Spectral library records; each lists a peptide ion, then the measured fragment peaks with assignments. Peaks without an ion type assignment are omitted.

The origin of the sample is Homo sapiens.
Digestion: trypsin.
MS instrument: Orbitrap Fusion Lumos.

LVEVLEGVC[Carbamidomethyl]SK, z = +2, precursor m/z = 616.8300
[129.102,12] [y1-H2O]|[130.086,5] [y1-NH3]|[133.043,3] [immonium C(cam)]|[147.113,11] [y1]|[185.165,100] [a2]|[201.123,14] [VE-CO internal]|
[211.108,3] [VE-H2O internal]|[213.160,61] [b2]|[229.118,18] [VE internal]|[234.145,6] [y2]|[243.135,7] [LE internal]|[300.157,4] [LEG internal]|
[317.130,4] [GVC[Carbamidomethyl] internal]|[324.191,7] [b3-H2O]|[328.187,5] [VEV internal]|[342.203,43] [b3]|[394.177,39] [y3]|[399.224,4] [VLEG internal]|
[413.278,6] [a4]|[441.271,10] [b4]|[446.169,3] [EGVC[Carbamidomethyl] internal]|[493.247,9] [y4]|[550.267,47] [y5]|[661.298,12] [y6-H2O]|
[679.310,43] [y6]|[792.394,64] [y7]|[891.464,37] [y8]|[1002.496,13] [y9-H2O]|[1020.507,81] [y9]|[1119.575,7] [y10]
Probability: 99%

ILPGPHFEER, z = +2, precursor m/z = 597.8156
[110.070,8] [immonium H]|[120.079,2] [immonium F]|[155.081,4] [PG internal]|[175.118,6] [y1]|[199.179,21] [a2]|[207.124,1] [PH-CO internal]|
[227.174,7] [b2]|[235.119,2] [PH internal]|[304.161,10] [y2]|[359.169,7] [y5(2+)]|[389.193,3] [PGPH internal]|[407.695,15] [y6(2+)]|
[433.206,2] [y3]|[436.205,16] [y7(2+)]|[475.726,3] [y8-H2O(2+)]|[484.732,100] [y8(2+)]|[541.273,7] [y9(2+)]|[580.273,11] [y4]|
[665.305,5] [PGPHFE internal]|[717.331,5] [y5]|[814.384,10] [y6]|[871.406,14] [y7]|[951.437,2] [y8-NH3]|[968.458,51] [y8]
Probability: 99%